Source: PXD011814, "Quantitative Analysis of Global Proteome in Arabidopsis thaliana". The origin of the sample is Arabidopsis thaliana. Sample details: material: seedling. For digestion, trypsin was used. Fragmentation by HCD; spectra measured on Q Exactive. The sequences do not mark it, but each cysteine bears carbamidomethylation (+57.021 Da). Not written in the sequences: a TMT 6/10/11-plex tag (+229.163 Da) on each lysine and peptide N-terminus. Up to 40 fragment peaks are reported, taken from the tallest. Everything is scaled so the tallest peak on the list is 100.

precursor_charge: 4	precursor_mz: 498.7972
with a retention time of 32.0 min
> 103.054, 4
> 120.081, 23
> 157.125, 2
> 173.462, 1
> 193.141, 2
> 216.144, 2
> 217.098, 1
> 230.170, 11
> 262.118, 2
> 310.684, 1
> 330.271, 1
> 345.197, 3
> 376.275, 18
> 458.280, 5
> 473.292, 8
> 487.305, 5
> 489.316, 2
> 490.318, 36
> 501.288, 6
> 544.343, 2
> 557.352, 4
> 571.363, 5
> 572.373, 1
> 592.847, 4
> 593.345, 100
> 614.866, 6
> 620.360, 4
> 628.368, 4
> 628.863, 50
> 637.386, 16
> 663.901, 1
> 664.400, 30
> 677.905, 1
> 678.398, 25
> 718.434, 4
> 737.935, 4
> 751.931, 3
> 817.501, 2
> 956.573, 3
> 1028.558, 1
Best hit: DLLFVRPDAVFNK
ID confidence: 0.99
Theoretical neutral mass: 1991.1610 Da; Precursor mass error: -0.6 ppm; Bond coverage: 11 of 12; Observed mass: 1991.160 Da
Assigned peaks: 593.345 = b_8²⁺ | 628.863 = b_9²⁺ | 490.318 = y_2 | 678.398 = b_10²⁺ | 120.081 = F immonium | 376.275 = y_1 | 637.386 = y_3 | 230.170 = tag ion | 473.292 = y_2-NH3 | 501.288 = y_7-H2O²⁺ | 487.305 = b_6²⁺ | 571.363 = b_3 | 458.280 = b_2 | 620.360 = y_3-NH3 | 718.434 = b_4 | 345.197 = b_1 | 751.931 = b_11²⁺ | 956.573 = b_6-NH3 | 817.501 = b_5 | 262.118 = FN internal | 310.684 = y_3-NH3²⁺